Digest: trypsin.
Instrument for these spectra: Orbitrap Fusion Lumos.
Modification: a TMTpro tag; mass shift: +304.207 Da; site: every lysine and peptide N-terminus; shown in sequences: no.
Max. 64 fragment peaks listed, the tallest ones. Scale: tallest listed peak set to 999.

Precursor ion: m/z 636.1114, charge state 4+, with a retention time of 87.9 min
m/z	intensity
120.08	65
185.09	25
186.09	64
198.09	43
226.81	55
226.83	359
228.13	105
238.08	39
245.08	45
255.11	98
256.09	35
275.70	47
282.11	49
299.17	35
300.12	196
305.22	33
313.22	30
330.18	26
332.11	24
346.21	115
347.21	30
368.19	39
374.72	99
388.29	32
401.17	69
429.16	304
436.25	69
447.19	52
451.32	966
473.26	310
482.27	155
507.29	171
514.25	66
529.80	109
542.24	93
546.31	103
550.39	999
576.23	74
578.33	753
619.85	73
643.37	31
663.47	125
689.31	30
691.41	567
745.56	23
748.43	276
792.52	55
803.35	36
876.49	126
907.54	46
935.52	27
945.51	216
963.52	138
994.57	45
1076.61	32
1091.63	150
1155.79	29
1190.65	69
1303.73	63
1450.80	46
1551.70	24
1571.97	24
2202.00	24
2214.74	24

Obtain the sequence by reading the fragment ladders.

With a charge of 4+, the precursor at m/z 636.1114 amounts to 2540.416 Da as a neutral molecule.

y ladder from the C-terminus, baseline water + proton = 19.018:
y1 451.32: +432.30 = K(+304.21)
y2 550.39: +99.07 = V
y3 663.47: +113.08 = L/I
y4 792.52: +129.05 = E
y5 907.54: +115.02 = D
y6 994.57: +87.03 = S
y7 1091.63: +97.06 = P
From: last y ion; to: whole peptide (MH+); difference: 1449.79 = a stretch of undetermined residues

b-ion ladder, read starting at the N-terminus, from a single proton (1.007):
b1 436.25: +435.24 = M with the terminal +304.21
b2 507.29: +71.04 = A
b3 578.33: +71.04 = A
b4 691.41: +113.08 = L/I
b5 748.43: +57.02 = G
b6 876.49: +128.06 = Q
b7 963.52: +87.03 = S
b8 1076.61: +113.09 = L/I
b 1190.65: +114.04 = a gap consistent with N, or G + G
b 1303.73: +113.08 = L/I
b 1450.80: +147.07 = F

Putting the steps together: MAALGQSL<114.04>LFPSDELVK. This is not a full sequence. L is written for L/I.

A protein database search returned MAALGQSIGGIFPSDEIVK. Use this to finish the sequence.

114.04 = GG (calculated 114.043)
Calculated mass 2540.417 Da; observed 2540.416 Da.

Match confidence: 99%
Peak identities:
120.08,immonium F
185.09,PS internal
186.09,GQ internal
228.13,IGG internal
245.08,DE internal
275.70,y2++
282.11,PSD-H2O internal
299.17,LGQ internal
300.12,PSD internal
305.22,cleaved tag
332.11,SDE internal
429.16,PSDE internal
436.25,b1+
447.19,FPSD internal
451.32,y1+
507.29,b2+
542.24,PSDEI internal
546.31,y7++
550.39,y2+
578.33,b3+
619.85,y8++
663.47,y3+
691.41,b4+
748.43,b5+
792.52,y4+
876.49,b6+
907.54,y5+
935.52,a7+
945.51,b7-H2O+
963.52,b7+
994.57,y6+
1076.61,b8+
1091.63,y7+
1190.65,b10+
1303.73,b11+
1450.80,b12+